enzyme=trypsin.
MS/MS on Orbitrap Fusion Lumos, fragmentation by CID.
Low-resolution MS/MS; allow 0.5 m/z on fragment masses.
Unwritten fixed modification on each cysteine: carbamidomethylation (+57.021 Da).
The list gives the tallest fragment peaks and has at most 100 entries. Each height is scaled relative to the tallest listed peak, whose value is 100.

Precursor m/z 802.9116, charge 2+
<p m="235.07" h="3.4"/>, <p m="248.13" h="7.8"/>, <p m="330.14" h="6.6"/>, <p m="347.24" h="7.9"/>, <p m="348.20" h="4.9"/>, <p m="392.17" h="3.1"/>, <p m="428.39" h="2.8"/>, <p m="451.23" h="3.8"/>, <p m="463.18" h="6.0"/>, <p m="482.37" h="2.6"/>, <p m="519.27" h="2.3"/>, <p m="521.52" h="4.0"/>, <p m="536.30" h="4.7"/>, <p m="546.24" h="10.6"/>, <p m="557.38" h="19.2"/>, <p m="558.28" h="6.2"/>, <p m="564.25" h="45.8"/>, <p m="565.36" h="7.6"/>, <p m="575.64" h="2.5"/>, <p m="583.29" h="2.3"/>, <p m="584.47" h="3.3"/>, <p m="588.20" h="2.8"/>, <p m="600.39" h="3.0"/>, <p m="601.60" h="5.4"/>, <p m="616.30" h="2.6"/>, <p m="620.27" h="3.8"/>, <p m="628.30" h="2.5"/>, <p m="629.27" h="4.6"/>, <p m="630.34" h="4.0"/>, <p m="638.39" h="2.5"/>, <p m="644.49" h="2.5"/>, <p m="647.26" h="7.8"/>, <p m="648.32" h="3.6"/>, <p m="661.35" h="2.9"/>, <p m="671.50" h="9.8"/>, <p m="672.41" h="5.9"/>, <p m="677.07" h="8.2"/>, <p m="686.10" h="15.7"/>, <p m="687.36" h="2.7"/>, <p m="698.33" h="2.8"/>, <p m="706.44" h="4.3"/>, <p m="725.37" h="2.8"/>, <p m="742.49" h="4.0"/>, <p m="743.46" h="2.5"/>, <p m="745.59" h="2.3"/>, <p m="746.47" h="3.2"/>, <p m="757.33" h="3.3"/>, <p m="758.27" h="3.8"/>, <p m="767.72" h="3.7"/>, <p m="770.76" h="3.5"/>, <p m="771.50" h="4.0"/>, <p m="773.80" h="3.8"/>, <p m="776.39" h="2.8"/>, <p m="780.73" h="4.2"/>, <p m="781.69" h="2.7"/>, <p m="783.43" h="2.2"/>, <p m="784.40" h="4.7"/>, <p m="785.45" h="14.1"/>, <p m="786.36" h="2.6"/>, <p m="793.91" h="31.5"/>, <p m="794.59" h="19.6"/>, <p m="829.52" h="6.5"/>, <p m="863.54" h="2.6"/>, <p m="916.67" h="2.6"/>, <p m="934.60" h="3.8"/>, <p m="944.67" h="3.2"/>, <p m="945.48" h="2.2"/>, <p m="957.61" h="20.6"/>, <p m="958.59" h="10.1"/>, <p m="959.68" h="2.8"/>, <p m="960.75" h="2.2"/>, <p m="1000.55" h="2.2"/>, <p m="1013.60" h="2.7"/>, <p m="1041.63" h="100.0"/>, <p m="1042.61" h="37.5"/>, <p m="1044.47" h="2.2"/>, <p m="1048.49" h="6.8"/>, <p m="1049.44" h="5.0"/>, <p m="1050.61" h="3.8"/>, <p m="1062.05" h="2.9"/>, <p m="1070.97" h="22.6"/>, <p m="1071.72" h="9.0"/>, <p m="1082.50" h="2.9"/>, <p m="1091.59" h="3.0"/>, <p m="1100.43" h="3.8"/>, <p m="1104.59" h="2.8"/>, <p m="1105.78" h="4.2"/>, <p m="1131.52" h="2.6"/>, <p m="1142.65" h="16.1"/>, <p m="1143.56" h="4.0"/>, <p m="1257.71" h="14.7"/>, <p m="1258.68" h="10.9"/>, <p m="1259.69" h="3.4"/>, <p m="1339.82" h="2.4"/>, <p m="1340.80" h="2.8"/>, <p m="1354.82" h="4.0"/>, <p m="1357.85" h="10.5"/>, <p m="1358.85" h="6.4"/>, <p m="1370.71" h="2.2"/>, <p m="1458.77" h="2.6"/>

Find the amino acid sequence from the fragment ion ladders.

The precursor ion (m/z 802.9116, charge 2+) has a neutral mass of 1603.809 Da.

y series, read from the C-terminus, starting from water plus a proton (19.018):
y2 248.13: +229.11 = maybe D + N, or K/Q + T; order not shown
y3 347.24: +99.11 = V
y5 557.38: +210.14 = maybe L/I + P; order not shown
y6 671.50: +114.12 = N
y7 742.49: +70.99 = A
y8 829.52: +87.03 = S
y10 1041.63: +212.11 = maybe D + P, or L/I + V; order not shown
y11 1142.65: +101.02 = T
y12 1257.71: +115.06 = D
y13 1370.71: +113.00 = L/I
What remains between the final y ion and the whole peptide (MH+)? 234.11 = maybe A + Y, or F + S, or H + P, or M(+15.99) + S; order not shown

b series, read from the N-terminus, starting from a proton (1.007):
b2 235.07: +234.06 = maybe A + Y, or F + S, or H + P, or M(+15.99) + S; order not shown
b4 463.18: +228.11 = maybe D + L/I, or E + V, or M + P, or N + N; order not shown
b5 564.25: +101.07 = T
b6 661.35: +97.10 = P
b7 776.39: +115.04 = D
b8 863.54: +87.15 = S
b9 934.60: +71.06 = A
b10 1048.49: +113.89 = N
b12 1258.68: +210.19 = maybe L/I + P; order not shown
b13 1357.85: +99.17 = V
b14 1458.77: +100.92 = T
Remainder from the last b ion to MH+ minus water: 128.04 = K/Q

So far the sequence reads <gap 234.06>LDTPDSAN<gap 210.19>VT(K/Q), with masses in place of the unread parts. Any L could be I.

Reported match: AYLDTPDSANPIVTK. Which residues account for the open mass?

The gap of 234.06 is AY, calculated 234.100.
The gap of 210.19 is PI, calculated 210.137.
Whole peptide: calculated 1603.809 Da, measured 1603.809.

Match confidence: 99%
Fragment matches:
* 235.07 = b_2
* 248.13 = y_2
* 347.24 = y_3
* 463.18 = b_4
* 536.30 = a_5
* 546.24 = b_5-H2O
* 557.38 = y_5
* 558.28 = y_5 M+1
* 564.25 = b_5
* 565.36 = b_5 M+1
* 661.35 = b_6
* 671.50 = y_6
* 677.07 = y_13-H2O(2+)
* 686.10 = y_13(2+)
* 742.49 = y_7
* 776.39 = b_7
* 793.91 = p-H2O(2+)
* 829.52 = y_8
* 863.54 = b_8
* 934.60 = b_9
* 1041.63 = y_10
* 1042.61 = y_10 M+1
* 1048.49 = b_10
* 1049.44 = b_10 M+1
* 1142.65 = y_11
* 1143.56 = y_11 M+1
* 1257.71 = y_12
* 1258.68 = b_12
* 1259.69 = b_12 M+1
* 1357.85 = b_13
* 1358.85 = b_13 M+1
* 1370.71 = y_13
* 1458.77 = b_14